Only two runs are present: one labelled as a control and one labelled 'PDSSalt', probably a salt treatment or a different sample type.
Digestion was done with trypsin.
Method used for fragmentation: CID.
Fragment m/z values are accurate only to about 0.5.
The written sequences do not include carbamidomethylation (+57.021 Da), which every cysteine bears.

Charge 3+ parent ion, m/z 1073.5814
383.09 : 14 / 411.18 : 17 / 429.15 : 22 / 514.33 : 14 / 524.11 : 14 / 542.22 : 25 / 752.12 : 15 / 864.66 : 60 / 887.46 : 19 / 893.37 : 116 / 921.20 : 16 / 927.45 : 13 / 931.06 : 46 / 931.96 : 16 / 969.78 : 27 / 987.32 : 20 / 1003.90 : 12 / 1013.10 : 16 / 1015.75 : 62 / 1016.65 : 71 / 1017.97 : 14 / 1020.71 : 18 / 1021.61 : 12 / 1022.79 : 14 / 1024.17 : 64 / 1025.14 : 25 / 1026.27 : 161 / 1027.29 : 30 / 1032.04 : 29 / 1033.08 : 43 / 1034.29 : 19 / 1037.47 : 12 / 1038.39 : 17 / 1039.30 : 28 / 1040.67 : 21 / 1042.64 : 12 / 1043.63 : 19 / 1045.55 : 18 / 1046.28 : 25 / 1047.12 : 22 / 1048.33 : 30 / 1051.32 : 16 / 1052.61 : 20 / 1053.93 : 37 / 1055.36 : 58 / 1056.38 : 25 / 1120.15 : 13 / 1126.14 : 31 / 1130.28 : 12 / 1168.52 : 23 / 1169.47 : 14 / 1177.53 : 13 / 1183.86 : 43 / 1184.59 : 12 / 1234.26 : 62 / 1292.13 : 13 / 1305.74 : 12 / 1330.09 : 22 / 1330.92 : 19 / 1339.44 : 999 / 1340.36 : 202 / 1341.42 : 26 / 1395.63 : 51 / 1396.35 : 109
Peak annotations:
y9 1052.61
y15 2+ 864.66
y18 2+ +PII 1026.27
y20 2+ +SL 1126.14
y21 2+ +D 1183.86
y22 2+ +T 1234.26
y24 2+ +PL 1339.44
y25 2+ +I 1395.63
y25 3+ 931.06
b4 429.15
b5 +I 542.22
b10 1055.36
b11 +L 1168.52
y24 3+ or b17-H2O 2+ 893.37
b10 M+1 1056.38
b11 M+1 1169.47
Suggested sequence: EEGIIPLTDSLPIIPQSYVTHSLQVEALR
Match probability: 90%
Modifications: none
Formula: C145H236N36O46
Precursor error: -0.3 ppm
Backbone bonds with an ion: 9 of 28
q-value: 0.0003
Order taken from the database: E1-I4, P6-L7, P12-I14, P15-T20, H21-R29